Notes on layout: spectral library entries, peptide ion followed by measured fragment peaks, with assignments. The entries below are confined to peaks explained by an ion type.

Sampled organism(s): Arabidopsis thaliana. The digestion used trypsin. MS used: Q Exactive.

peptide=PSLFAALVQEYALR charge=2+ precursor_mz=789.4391
120.081/707 = F immonium
136.076/193 = Y immonium
157.098/269 = a2
158.092/22 = y1-NH3
167.082/717 = b2-H2O
173.129/174 = int. SL-CO
175.119/590 = y1
185.092/614 = b2
185.129/22 = int. AL
201.123/171 = int. SL
233.164/54 = int. LF-CO
261.160/24 = int. LF
271.176/22 = y2-NH3
280.166/527 = b3-H2O
298.175/330 = b3
417.248/186 = a4
445.241/50 = b4
516.275/22 = b5
522.303/265 = y4
651.340/117 = y5
779.408/363 = y6
878.474/705 = y7
991.553/581 = y8
1062.595/825 = y9
1133.636/999 = y10
1280.702/681 = y11
1393.786/202 = y12
1480.812/202 = y13
Conf.: secure